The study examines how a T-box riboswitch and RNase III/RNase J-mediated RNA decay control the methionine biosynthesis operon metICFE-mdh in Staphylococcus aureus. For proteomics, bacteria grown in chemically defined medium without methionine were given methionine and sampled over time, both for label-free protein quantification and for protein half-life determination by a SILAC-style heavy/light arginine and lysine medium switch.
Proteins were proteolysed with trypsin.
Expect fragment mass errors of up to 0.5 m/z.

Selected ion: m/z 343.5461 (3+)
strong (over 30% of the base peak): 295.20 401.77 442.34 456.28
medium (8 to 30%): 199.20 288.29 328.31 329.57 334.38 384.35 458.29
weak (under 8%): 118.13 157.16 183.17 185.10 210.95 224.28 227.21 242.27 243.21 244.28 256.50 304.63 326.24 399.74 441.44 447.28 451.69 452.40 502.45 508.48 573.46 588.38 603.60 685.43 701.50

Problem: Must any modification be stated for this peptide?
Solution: No, nothing to report.

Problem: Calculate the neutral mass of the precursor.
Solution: Applying (m/z − 1.00728) × 3 yields 1027.616 Da.

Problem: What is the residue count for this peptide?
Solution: It has 9 residues.

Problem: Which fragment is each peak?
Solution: 118.13 (y1) | 401.77 (y7^2+) | 458.29 (y8^2+) | 227.21 (b2) | 399.74 (b7^2+) | 456.28 (b8^2+) | 199.20 (a2) | 328.31 (y3 or b3)

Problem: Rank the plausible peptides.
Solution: LITVHHPIV, 98%

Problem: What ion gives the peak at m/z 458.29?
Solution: m/z 458.29 is identified as y8^2+, representing the last 8 residues (ITVHHPIV), charge 2+.

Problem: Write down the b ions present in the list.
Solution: b2, b7 and b8.